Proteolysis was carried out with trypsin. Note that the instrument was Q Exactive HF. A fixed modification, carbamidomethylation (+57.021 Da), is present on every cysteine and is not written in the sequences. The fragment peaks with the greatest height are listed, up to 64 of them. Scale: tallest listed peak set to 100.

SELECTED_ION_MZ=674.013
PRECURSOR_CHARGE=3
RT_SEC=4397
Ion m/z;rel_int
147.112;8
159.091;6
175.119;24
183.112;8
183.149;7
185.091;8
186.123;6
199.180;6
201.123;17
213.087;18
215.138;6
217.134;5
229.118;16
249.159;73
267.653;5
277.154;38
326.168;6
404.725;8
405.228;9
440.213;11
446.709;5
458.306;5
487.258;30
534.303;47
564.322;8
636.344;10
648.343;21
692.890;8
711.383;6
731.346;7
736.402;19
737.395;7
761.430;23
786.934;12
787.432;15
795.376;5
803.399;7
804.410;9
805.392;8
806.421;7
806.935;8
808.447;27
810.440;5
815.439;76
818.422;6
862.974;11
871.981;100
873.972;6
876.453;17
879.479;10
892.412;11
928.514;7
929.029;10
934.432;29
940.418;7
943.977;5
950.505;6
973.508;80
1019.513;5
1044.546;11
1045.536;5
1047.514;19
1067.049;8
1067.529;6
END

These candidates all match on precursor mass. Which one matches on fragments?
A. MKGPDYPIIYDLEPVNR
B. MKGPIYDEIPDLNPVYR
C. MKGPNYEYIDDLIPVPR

B
The number of matched b and y ions is 1 for A, 11 for B and 2 for C.

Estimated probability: 0.99
Fragment annotation:
m/z 175.119: y1+
m/z 267.653: y4++
m/z 326.168: internal-IPD
m/z 440.213: internal-PDLN
m/z 487.258: y8++
m/z 534.303: y4+
m/z 648.343: y5+
m/z 761.430: y6+
m/z 805.392: b7+
m/z 876.453: y7+
m/z 934.432: b8+
m/z 973.508: y8+
m/z 1047.514: b9+